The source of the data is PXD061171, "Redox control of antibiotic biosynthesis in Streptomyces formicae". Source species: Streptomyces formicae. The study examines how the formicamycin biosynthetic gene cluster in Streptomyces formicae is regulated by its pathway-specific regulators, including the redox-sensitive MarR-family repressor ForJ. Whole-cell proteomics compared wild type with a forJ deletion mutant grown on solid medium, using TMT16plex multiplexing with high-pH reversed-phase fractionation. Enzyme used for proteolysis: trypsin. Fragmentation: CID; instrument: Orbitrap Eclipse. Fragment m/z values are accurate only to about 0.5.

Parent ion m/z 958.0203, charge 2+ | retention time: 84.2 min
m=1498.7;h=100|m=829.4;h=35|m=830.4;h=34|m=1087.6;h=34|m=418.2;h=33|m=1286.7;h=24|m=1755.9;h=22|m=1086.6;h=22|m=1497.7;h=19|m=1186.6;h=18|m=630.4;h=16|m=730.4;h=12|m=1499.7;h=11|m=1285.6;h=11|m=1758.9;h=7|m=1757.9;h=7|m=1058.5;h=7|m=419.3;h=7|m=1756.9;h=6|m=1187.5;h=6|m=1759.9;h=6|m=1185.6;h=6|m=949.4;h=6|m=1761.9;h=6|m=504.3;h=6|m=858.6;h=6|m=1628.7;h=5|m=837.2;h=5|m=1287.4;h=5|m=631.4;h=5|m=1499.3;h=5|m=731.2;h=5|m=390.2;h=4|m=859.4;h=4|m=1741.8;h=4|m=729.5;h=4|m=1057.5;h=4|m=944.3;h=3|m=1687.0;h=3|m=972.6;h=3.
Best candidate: [TMTpro]-LPDVELDVPESELR
Posterior probability: 99%
Formula: C78[13C]7H140N18[15N]2O29; Precursor mass error: -0.5 ppm; Bonds covered: 9 of 13; Precursor neutral mass: 1914.026 Da
What each peak is: 1498.7 b11; 829.4 y7; 418.2 b1; 1086.6 b7; 1497.7 y13; 1186.6 y10; 630.4 b3; 730.4 y6; 1285.6 y11; 1058.5 a7; 419.3 b1 M+1; 1187.5 y10 M+1; 1185.6 b8; 504.3 y4; 858.6 b5; 631.4 b3 M+1; 731.2 y6 M+1; 390.2 a1; 729.5 b4; 1057.5 y9; 944.3 y8